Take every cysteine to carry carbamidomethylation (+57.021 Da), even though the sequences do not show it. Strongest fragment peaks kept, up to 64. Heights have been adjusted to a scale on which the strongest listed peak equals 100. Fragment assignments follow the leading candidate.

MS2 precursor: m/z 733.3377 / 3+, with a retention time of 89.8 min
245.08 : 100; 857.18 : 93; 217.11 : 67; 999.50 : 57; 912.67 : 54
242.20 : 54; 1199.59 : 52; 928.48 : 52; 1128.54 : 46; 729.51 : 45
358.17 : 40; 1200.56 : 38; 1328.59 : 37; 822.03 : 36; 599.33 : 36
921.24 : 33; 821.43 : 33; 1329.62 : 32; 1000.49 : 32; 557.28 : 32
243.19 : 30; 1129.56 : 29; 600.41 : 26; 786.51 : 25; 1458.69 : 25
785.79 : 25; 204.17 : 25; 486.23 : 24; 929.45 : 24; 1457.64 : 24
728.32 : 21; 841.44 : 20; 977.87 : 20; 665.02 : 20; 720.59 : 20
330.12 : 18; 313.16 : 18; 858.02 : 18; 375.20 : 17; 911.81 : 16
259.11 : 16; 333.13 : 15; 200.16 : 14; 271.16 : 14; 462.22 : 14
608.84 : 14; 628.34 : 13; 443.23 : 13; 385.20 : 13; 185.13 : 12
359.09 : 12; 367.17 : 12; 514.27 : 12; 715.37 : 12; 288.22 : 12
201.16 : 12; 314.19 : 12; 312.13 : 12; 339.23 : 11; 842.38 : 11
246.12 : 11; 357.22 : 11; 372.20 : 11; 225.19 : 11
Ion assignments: 204.17 y2, 333.13 y3, 462.22 y4, 599.33 y5, 728.32 y6, 841.44 y7, 928.48 y8, 1128.54 y10, 1328.59 y12, 665.02 y12++, 1457.64 y13, 729.51 y13++, 785.79 y14++, 821.43 y15++, 857.18 y16++, 921.24 y17++, 977.87 y18++, 245.08 b2, 358.17 b3, 486.23 b4, 557.28 b5, 628.34 b6, 217.11 a2, 330.12 a3, 999.50 y9 or b9, 1199.59 y11 or b11, 359.09 b3 isotope, 842.38 y7 isotope, 929.45 y8 isotope, 1129.56 y10 isotope, 1329.62 y12 isotope, 1458.69 y13 isotope
Hits: {"[Formyl]-SELQAALEEAEASLEHEEGK": "50%", "anything else": "50%"}
Neutral mass: 2196.991 Da

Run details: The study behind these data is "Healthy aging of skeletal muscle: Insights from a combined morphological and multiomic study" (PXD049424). Species: Homo sapiens. Sample conditions: material: skeletal muscle biopsy; clinical group: healthy (no neuromuscular disorder); extract: whole tissue protein lysate, tryptic digest. The protease here was trypsin. Run on Orbitrap Fusion Lumos, fragmented with HCD. The fragment scans are low resolution (about ±0.5 m/z).